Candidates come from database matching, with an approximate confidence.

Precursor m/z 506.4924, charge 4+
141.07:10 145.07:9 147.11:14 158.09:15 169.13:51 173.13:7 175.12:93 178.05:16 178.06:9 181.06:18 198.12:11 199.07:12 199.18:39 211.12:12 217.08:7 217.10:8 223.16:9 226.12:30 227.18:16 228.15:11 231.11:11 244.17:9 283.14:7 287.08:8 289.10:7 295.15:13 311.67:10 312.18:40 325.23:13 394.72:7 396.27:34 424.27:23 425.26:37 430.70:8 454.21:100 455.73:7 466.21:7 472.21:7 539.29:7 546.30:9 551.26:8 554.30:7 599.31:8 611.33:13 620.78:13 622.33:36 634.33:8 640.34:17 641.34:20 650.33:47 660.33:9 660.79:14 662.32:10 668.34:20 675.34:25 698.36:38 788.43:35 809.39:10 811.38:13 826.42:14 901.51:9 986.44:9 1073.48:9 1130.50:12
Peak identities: [(158.09, "y_1-NH3"), (175.12, "y_1"), (198.12, "internal-PQ-CO"), (217.08, "a_2"), (226.12, "internal-PQ"), (228.15, "internal-AR"), (283.14, "internal-PQG"), (289.10, "internal-C[Carbamidomethyl]Q"), (295.15, "y_2-NH3"), (312.18, "y_2"), (424.27, "internal-ARPV"), (425.26, "y_3"), (454.21, "b_4-H2O"), (472.21, "b_4"), (551.26, "b_5-H2O"), (611.33, "y_4"), (620.78, "y_10-H2O++"), (640.34, "a_6"), (650.33, "b_6-H2O"), (668.34, "b_6"), (698.36, "y_5"), (809.39, "y_6-NH3"), (826.42, "y_6"), (986.44, "y_7"), (1073.48, "y_8"), (1130.50, "y_9")]
Best candidate: EDARPVPQGSC[Carbamidomethyl]QSE[Carbamidomethyl]LHR (75%)
Observed mass: 2021.940 Da

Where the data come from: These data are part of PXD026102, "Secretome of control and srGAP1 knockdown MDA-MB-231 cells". The material is from Homo sapiens. Conditions of this sample: strain: MDA-MB-231; material: conditioned medium (secretome); health: breast cancer; time: 48 h conditioning. The peptides come from proteins digested with trypsin. The mass spectrometer used for acquisition was Q Exactive HF.